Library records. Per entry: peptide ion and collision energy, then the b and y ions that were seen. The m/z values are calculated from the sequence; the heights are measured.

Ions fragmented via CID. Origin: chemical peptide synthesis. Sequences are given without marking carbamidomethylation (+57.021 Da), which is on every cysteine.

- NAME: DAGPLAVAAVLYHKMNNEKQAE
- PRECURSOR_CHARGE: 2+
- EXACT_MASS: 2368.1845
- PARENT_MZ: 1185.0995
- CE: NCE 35
mz	relative abundance	Ion
341.146	4	b4
347.156	8	y3
454.230	24	b5
475.251	78	y4
525.267	87	b6
604.294	41	y5
624.335	78	b7
695.372	85	b8
696.322	23	y11²⁺
718.337	51	y6
766.409	163	b9
769.413	18	b15²⁺
802.398	23	y13²⁺
826.435	21	b16²⁺
832.380	110	y7
837.917	40	y14²⁺
865.478	184	b10
873.436	70	y15²⁺
883.456	81	b17²⁺
922.970	61	y16²⁺
947.978	103	b18²⁺
958.488	93	y17²⁺
963.420	214	y8
978.562	121	b11
1012.025	341	b19²⁺
1015.030	20	y18²⁺
1063.557	148	y19²⁺
1076.054	360	b20²⁺
1091.515	464	y9
1111.573	1000	b21²⁺
1127.586	649	y21²⁺
1141.625	160	b12

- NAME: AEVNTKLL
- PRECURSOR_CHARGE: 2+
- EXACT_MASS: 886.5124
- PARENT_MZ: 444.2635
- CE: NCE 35
mz	relative abundance	Ion
132.102	93	y1
201.087	576	b2
245.186	166	y2
300.155	164	b3
322.174	8	b6²⁺
344.224	126	y6²⁺
373.281	62	y3
378.716	124	b7²⁺
408.745	27	y7²⁺
414.198	65	b4
474.329	113	y4
515.246	71	b5
588.372	552	y5
643.341	199	b6
687.440	1000	y6
756.425	694	b7
816.483	9	y7

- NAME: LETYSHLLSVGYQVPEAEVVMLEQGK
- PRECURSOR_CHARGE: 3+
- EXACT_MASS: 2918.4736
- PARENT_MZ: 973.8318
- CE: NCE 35
mz	relative abundance	Ion
332.193	62	y3
344.182	3	b3
353.184	7	y6²⁺
366.172	21	b6²⁺
452.252	11	y8²⁺
461.235	78	y4
479.256	22	b8²⁺
507.245	24	b4
552.292	39	y10²⁺
572.306	21	b10²⁺
574.320	84	y5
594.277	19	b5
616.813	16	y11²⁺
665.340	370	y12²⁺
682.348	28	b12²⁺
705.360	186	y6
731.336	63	b6
746.378	180	b13²⁺
778.903	96	y14²⁺
795.912	291	b14²⁺
804.428	174	y7
844.420	79	b7
844.438	79	b15²⁺
860.435	28	y15²⁺
888.945	77	y16²⁺
903.497	118	y8
938.480	144	y17²⁺
944.478	79	b17²⁺
957.504	278	b8
1008.999	30	b18²⁺
1032.539	87	y9
1038.538	67	y19²⁺
1044.536	44	b9
1058.533	81	b19²⁺
1103.577	98	y10
1108.068	46	b20²⁺
1143.604	170	b10
1163.609	22	y21²⁺
1173.588	61	b21²⁺
1200.626	70	b11
1230.130	149	b22²⁺
1232.619	52	y11
1288.657	56	y23²⁺
1294.651	81	b23²⁺
1329.672	1000	y12
1358.681	91	b24²⁺
1363.689	74	b12
1403.702	26	y25²⁺
1428.740	78	y13
1491.748	43	b13
1556.799	32	y14
1590.816	226	b14
1687.869	11	b15
1719.862	6	y15
1776.884	11	y16
1816.912	3	b16

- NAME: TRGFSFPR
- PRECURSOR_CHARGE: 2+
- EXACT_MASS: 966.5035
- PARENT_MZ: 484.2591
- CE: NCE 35
mz	relative abundance	Ion
175.119	86	y1
258.156	106	b2
272.172	95	y2
315.178	14	b3
327.174	1	y5²⁺
348.677	3	b6²⁺
397.203	8	b7²⁺
419.240	63	y3
433.735	92	y7²⁺
462.246	1000	b4
506.272	129	y4
549.278	57	b5
653.341	99	y5
696.346	486	b6
710.362	741	y6
793.399	96	b7

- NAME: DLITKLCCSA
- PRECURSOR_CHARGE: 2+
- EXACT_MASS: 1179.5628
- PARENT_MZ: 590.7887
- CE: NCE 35
mz	relative abundance	Ion
177.087	21	y2
229.118	298	b2
286.176	32	b5²⁺
337.118	178	y3
342.202	217	b3
420.191	4	y7²⁺
422.733	6	b7²⁺
443.250	182	b4
476.733	882	y8²⁺
497.148	222	y4
502.749	29	b8²⁺
533.275	205	y9²⁺
546.265	264	b9²⁺
571.345	95	b5
610.232	167	y5
684.429	179	b6
738.327	236	y6
839.375	1000	y7
844.460	299	b7
952.459	504	y8
1004.490	132	b8
1091.522	4	b9

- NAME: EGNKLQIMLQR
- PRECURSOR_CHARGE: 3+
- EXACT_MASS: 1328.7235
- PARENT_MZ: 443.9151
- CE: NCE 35
mz	relative abundance	Ion
152.092	4	y2²⁺
175.119	62	y1
187.071	36	b2
208.634	61	y3²⁺
215.108	77	b4²⁺
271.650	25	b5²⁺
274.155	280	y4²⁺
301.114	16	b3
303.178	253	y2
330.697	341	y5²⁺
335.680	17	b6²⁺
392.222	44	b7²⁺
394.726	116	y6²⁺
416.262	1000	y3
429.209	44	b4
451.268	171	y7²⁺
457.742	43	b8²⁺
514.284	38	b9²⁺
515.315	104	y8²⁺
542.293	70	b5
547.302	628	y4
572.337	80	y9²⁺
578.313	27	b10²⁺
660.386	394	y5
670.352	17	b6
783.436	12	b7
788.445	14	y6
914.476	3	b8
1027.560	2	b9

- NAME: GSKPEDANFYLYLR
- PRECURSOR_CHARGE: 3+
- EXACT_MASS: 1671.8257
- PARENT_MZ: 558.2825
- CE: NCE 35
mz	relative abundance	Ion
175.119	28	y1
226.137	1	y3²⁺
250.129	4	b5²⁺
273.156	92	b3
282.679	88	y4²⁺
288.203	116	y2
343.161	23	b7²⁺
364.211	274	y5²⁺
370.208	2	b4
400.183	107	b8²⁺
437.745	235	y6²⁺
451.266	1000	y3
473.717	721	b9²⁺
494.766	112	y7²⁺
499.251	15	b5
530.285	33	y8²⁺
564.350	939	y4
587.798	6	y9²⁺
611.791	457	b11²⁺
614.278	53	b6
652.320	1	y10²⁺
685.315	131	b7
693.322	126	b12²⁺
700.846	67	y11²⁺
727.414	1000	y5
749.864	87	b13²⁺
764.893	21	y12²⁺
799.358	214	b8
874.482	143	y6
946.427	213	b9
988.525	18	y7
1059.562	10	y8
1109.490	27	b10
1222.574	5	b11

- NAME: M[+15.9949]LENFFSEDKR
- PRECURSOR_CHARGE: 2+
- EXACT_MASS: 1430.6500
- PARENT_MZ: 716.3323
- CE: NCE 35
mz	relative abundance	Ion
261.127	131	b2
303.214	1000	y2
317.661	3	y5²⁺
390.169	223	b3
391.196	52	y6²⁺
418.241	109	y3
464.730	10	y7²⁺
504.212	92	b4
521.751	145	y8²⁺
547.283	104	y4
586.273	267	y9²⁺
629.276	18	b10²⁺
634.315	613	y5
642.815	108	y10²⁺
651.281	328	b5
781.384	822	y6
798.349	98	b6
885.381	25	b7
928.452	411	y7
1014.424	38	b8
1042.495	625	y8
1129.451	449	b9
1171.538	341	y9
1257.546	30	b10
1284.622	28	y10

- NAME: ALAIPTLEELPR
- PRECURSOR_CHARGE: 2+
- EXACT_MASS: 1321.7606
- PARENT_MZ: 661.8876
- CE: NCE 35
mz	relative abundance	Ion
185.128	1	b2
256.166	146	b3
272.172	25	y2
369.250	163	b4
385.256	14	y3
429.240	1	y7²⁺
466.302	6	b5
477.766	108	y8²⁺
514.298	13	y4
534.308	52	y9²⁺
567.350	6	b6
569.827	15	y10²⁺
626.369	6	y11²⁺
643.341	37	y5
680.434	18	b7
756.425	8	y6
809.477	10	b8
857.473	13	y7
938.519	18	b9
954.525	1000	y8
1051.603	36	b10
1067.609	25	y9
1138.647	30	y10
1148.656	1	b11

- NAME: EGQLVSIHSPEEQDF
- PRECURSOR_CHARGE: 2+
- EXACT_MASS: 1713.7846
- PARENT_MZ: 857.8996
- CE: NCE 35
mz	relative abundance	Ion
281.113	35	y2
315.130	72	b3
409.172	73	y3
428.214	97	b4
476.248	3	b9²⁺
527.282	203	b5
538.214	36	y4
551.246	9	y9²⁺
589.296	18	b11²⁺
594.762	9	y10²⁺
614.314	35	b6
644.296	10	y11²⁺
653.817	75	b12²⁺
667.257	21	y5
700.838	25	y12²⁺
717.847	396	b13²⁺
727.398	41	b7
764.310	170	y6
775.360	883	b14²⁺
793.378	23	y14²⁺
851.342	19	y7
864.457	41	b8
951.489	127	b9
988.401	295	y8
1048.542	11	b10
1101.485	130	y9
1177.585	150	b11
1188.517	1000	y10
1287.585	182	y11
1306.627	237	b12
1400.669	63	y12
1434.686	32	b13

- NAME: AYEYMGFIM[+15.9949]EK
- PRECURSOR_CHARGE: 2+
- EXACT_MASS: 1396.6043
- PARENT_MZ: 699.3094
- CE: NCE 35
mz	relative abundance	Ion
235.108	122	b2
276.155	27	y2
342.175	3	y5²⁺
364.150	126	b3
423.191	309	y3
436.206	31	y7²⁺
517.738	5	y8²⁺
527.214	152	b4
536.275	269	y4
582.259	227	y9²⁺
658.254	386	b5
663.791	38	y10²⁺
683.343	203	y5
715.276	71	b6
740.365	1000	y6
862.344	162	b7
871.405	472	y7
975.428	217	b8
1034.469	486	y8
1122.464	60	b9
1163.511	256	y9
1251.506	52	b10
1326.574	1	y10